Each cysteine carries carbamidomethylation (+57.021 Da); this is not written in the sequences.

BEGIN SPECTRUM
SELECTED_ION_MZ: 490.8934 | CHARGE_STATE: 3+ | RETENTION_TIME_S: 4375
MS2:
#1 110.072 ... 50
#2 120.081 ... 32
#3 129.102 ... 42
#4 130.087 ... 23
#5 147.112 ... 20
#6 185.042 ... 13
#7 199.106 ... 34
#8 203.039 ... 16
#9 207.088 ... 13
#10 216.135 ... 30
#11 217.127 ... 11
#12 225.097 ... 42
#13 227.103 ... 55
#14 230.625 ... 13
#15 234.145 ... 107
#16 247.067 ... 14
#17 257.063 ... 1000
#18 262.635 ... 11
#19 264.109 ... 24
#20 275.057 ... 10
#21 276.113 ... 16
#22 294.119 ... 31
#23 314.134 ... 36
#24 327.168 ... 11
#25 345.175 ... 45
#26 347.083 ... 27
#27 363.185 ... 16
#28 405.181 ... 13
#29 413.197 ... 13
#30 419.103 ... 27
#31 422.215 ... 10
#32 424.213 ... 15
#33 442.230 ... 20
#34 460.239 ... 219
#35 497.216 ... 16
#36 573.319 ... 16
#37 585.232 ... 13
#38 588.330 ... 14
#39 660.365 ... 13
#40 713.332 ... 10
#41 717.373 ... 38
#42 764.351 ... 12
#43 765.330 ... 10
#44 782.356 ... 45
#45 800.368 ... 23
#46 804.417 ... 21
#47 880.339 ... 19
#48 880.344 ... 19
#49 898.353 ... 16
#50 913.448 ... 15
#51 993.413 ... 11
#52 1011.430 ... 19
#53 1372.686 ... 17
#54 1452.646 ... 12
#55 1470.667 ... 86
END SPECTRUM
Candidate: KSHS(ph)FSGSIPESK 0.50; KS(ph)HSFSGSIPESK 0.45
Assignments (best match): 110.07 is imm(H) | 120.08 is imm(F) | 129.10 is y1-H2O | 130.09 is y1-NH3 | 147.11 is y1 | 199.11 is b2-NH3 | 216.14 is b2 | 230.63 is y4++ | 234.15 is y2 | 314.13 is internal PES | 345.18 is y3-H2O | 363.19 is y3 | 422.22 is b4-H3PO4 | 442.23 is y4-H2O | 460.24 is y4 | 497.22 is b9-H2O++ | 573.32 is y5 | 660.37 is y6 | 713.33 is b7-H3PO4 | 717.37 is y7 | 800.37 is b8-H3PO4 | 804.42 is y8 | 880.34 is b8-H2O | 898.35 is b8 | 913.45 is b9-H3PO4 | 993.41 is b9-H2O | 1011.43 is b9 | 1470.67 is p

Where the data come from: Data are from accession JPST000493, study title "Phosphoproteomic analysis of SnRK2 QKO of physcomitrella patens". Conditions of this sample: organism: Physcomitrella patens. enzyme=trypsin. Run on TripleTOF 5600.